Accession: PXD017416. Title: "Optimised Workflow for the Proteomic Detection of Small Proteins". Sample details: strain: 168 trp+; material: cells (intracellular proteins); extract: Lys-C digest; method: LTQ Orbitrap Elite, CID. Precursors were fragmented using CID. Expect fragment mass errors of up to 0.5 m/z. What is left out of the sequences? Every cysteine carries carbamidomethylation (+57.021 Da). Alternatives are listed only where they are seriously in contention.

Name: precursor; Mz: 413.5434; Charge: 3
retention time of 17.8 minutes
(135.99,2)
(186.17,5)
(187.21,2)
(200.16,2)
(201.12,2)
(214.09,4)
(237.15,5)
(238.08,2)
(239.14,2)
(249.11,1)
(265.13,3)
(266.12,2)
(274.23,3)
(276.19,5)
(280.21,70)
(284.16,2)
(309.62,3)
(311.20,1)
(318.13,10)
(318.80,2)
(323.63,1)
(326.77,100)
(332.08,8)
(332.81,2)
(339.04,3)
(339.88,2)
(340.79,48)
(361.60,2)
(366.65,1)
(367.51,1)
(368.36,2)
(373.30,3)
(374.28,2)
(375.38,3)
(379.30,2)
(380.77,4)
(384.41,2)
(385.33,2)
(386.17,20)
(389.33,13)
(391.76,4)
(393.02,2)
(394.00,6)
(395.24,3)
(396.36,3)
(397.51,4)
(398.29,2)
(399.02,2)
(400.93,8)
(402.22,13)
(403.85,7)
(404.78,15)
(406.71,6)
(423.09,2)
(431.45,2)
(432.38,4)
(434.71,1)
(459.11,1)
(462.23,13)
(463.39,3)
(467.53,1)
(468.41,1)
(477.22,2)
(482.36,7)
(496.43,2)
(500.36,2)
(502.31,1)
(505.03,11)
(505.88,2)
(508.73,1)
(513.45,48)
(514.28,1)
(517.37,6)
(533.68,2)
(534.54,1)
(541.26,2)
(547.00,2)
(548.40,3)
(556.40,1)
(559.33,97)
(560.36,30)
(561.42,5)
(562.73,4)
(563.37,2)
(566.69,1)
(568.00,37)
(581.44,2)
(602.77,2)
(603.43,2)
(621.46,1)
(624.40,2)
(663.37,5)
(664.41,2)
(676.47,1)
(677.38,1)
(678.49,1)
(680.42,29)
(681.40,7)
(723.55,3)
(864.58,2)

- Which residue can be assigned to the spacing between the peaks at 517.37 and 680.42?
  Here the gap is 163.05, a match for tyrosine (Y) with its residue mass of 163.06.

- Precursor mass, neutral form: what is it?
  The m/z less the proton mass (1.00728), all multiplied by 3, is 1237.608 Da.

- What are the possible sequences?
  NVRFYPGEEK
Estimated confidence: 99%

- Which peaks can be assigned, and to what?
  {"b(2)": 214.09, "y(2)": 276.19, "y(5)(2+)": 280.21, "b(5)-H2O(2+) or b(5)-NH3(2+)": 332.08, "b(5)(2+)": 340.79, "b(6)(2+)": 389.33, "y(4)": 462.23, "y(4) 13C": 463.39, "b(8)(2+)": 482.36, "y(8)-NH3(2+)": 505.03, "y(8)(2+)": 513.45, "b(4)": 517.37, "y(5)": 559.33, "y(5) 13C": 560.36, "b(5)": 680.42, "b(5) 13C": 681.40}

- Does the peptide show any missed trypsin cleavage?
  The peptide has 1, after R3.

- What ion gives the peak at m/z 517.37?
  m/z 517.37 is due to b(4), that is, the first 4 residues (NVRF), charge 1+.

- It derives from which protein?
  Phosphoglycerate kinase (pgk, P40924), residues 116 to 125.

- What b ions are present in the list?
  b2, b4, b5, b6 and b8.